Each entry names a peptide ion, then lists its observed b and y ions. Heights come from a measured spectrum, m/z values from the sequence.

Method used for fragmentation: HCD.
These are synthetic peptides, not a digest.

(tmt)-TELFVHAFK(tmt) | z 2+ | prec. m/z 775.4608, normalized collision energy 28
"731.440","100" [y(4)]  "819.481","85" [b(5)]  "720.413","61" [b(4)]  "594.381","60" [y(3)]  "376.276","55" [y(1)]
"523.344","50" [y(2)]  "573.345","45" [b(3)]  "830.509","44" [y(5)]  "460.260","41" [b(2)]  "956.540","39" [b(6)]
"977.577","31" [y(6)]  "1027.577","27" [b(7)]  "1090.661","26" [y(7)]  "331.218","15" [b(1)]  "1174.646","13" [b(8)]
"1219.704","13" [y(8)]  "366.224","8" [y(4)²⁺]  "478.774","7" [b(6)²⁺]  "587.827","5" [b(8)²⁺]  "610.355","5" [y(8)²⁺]
"545.834","4" [y(7)²⁺]

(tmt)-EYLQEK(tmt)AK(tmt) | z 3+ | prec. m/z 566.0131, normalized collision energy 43
"359.213","100" [b(1)]  "376.276","97" [y(1)]  "522.276","60" [b(2)]  "447.313","51" [y(2)]  "635.360","37" [b(3)]
"763.419","24" [b(4)]  "892.461","22" [b(5)]  "531.340","20" [y(5)²⁺]  "669.413","17" [y(7)²⁺]  "587.882","16" [y(6)²⁺]
"402.789","15" [y(3)²⁺]  "625.363","14" [b(6)²⁺]  "467.310","11" [y(4)²⁺]  "804.571","7" [y(3)]  "660.882","6" [b(7)²⁺]
"1061.672","6" [y(5)]  "933.613","5" [y(4)]

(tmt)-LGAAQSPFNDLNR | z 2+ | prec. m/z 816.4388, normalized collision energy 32
"402.246","100" [y(3)]  "1289.623","75" [y(12)]  "757.441","69" [b(6)]  "670.409","58" [b(5)]  "343.254","56" [b(1)]
"1230.632","53" [b(10)]  "471.313","47" [b(3)]  "875.437","40" [y(7)]  "175.119","38" [y(1)]  "542.350","38" [b(4)]
"962.469","34" [y(8)]  "1161.565","31" [y(10)]  "400.276","28" [b(2)]  "1090.528","19" [y(9)]  "1457.759","18" [b(12)]
"1232.602","15" [y(11)]  "1001.562","12" [b(8)]  "1115.605","10" [b(9)]  "1343.716","9" [b(11)]  "289.162","8" [y(2)]
"517.273","8" [y(4)]  "631.316","5" [y(5)]  "778.384","3" [y(6)]  "854.493","1" [b(7)]

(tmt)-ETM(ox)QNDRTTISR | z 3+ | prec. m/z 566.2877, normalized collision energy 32
"367.219","100" [y(6)²⁺]  "175.119","93" [y(1)]  "577.330","54" [y(5)]  "761.872","50" [b(11)²⁺]  "718.356","43" [b(10)²⁺]
"661.814","36" [b(9)²⁺]  "460.260","25" [b(2)]  "476.283","25" [y(4)]  "607.296","25" [b(3)]  "964.424","25" [b(6)]
"359.213","18" [b(1)]  "424.733","18" [y(7)²⁺]  "669.825","18" [y(11)²⁺]  "262.151","14" [y(2)]  "375.235","11" [y(3)]

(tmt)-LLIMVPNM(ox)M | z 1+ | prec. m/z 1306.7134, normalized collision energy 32
"700.463","100" [b(4)]  "799.531","71" [b(5)]  "569.422","45" [b(3)]  "456.338","24" [b(2)]  "343.254","10" [b(1)]
"508.189","10" [y(4)]  "1010.627","3" [b(7)]  "297.094","2" [y(2)]  "607.258","2" [y(5)]  "411.137","1" [y(3)]

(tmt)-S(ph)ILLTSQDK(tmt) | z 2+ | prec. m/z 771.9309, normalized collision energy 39
"376.276","100" [y(1)]  "807.441","30" [y(5)]  "397.169","29" [b(1)]  "706.393","27" [y(4)]  "491.303","19" [y(2)]
"920.525","18" [y(6)]  "619.361","14" [y(3)]  "1033.609","12" [y(7)]  "623.337","10" [b(3)]  "1146.693","4" [y(8)]
"736.421","3" [b(4)]  "510.253","2" [b(2)]

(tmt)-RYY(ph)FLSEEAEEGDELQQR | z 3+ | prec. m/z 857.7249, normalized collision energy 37
"699.321","100" [b(8)²⁺]  "845.411","88" [y(7)]  "673.363","66" [y(5)]  "634.799","64" [b(7)²⁺]  "974.454","58" [y(8)]
"470.220","44" [b(4)²⁺]  "526.762","44" [b(5)²⁺]  "1103.496","41" [y(9)]  "396.686","40" [b(3)²⁺]  "544.320","37" [y(4)]
"175.119","36" [y(1)]  "734.839","36" [b(9)²⁺]  "1174.533","36" [y(10)]  "570.278","33" [b(6)²⁺]  "431.236","26" [y(3)]
"939.433","22" [b(4)]  "303.178","19" [y(2)]  "799.360","19" [b(10)²⁺]  "423.209","18" [y(7)²⁺]  "788.390","17" [y(6)]
"386.271","16" [b(1)]  "1052.517","15" [b(5)]  "1303.576","11" [y(11)]  "949.906","10" [b(13)²⁺]  "1268.591","10" [b(7)]
"1397.634","9" [b(8)]  "1519.651","9" [y(13)]  "792.364","8" [b(3)]  "863.882","7" [b(11)²⁺]  "1139.549","6" [b(6)]
"193.639","5" [b(1)²⁺]  "275.171","5" [b(2)²⁺]  "1432.619","4" [y(12)]  "892.393","3" [b(12)²⁺]  "1014.427","3" [b(14)²⁺]
"549.335","2" [b(2)]  "552.252","2" [y(9)²⁺]

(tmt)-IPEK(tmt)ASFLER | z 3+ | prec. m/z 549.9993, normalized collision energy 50
"175.119","100" [y(1)]  "343.254","57" [b(1)]  "463.807","17" [b(4)²⁺]  "722.383","13" [y(6)]  "651.346","11" [y(5)]
"499.326","10" [b(5)²⁺]  "542.842","10" [b(6)²⁺]  "304.162","8" [y(2)]  "569.350","8" [b(3)]  "653.372","8" [y(9)²⁺]
"417.246","7" [y(3)]  "564.314","7" [y(4)]  "540.324","3" [y(7)²⁺]  "1305.736","2" [y(9)]  "440.307","1" [b(2)]
"604.845","1" [y(8)²⁺]  "1079.641","1" [y(7)]

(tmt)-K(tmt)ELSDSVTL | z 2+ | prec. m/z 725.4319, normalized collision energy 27
"609.361","100" [b(7)²⁺]  "659.885","77" [b(8)²⁺]  "516.310","65" [b(5)²⁺]  "559.827","29" [b(6)²⁺]  "233.150","15" [y(2)]
"1217.714","5" [b(7)]  "458.797","3" [b(4)²⁺]  "587.428","2" [b(1)]  "829.555","1" [b(3)]

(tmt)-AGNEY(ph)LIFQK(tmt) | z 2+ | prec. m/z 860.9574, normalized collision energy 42
"376.276","100" [y(1)]  "651.403","83" [y(3)]  "601.314","82" [b(4)]  "301.207","72" [b(1)]  "504.334","58" [y(2)]
"844.344","54" [b(5)]  "472.272","49" [b(3)]  "957.428","43" [b(6)]  "358.229","39" [b(2)]  "764.487","22" [y(4)]
"1070.512","20" [b(7)]  "1217.581","6" [b(8)]  "1345.639","3" [b(9)]  "1120.600","2" [y(6)]  "1363.686","2" [y(8)]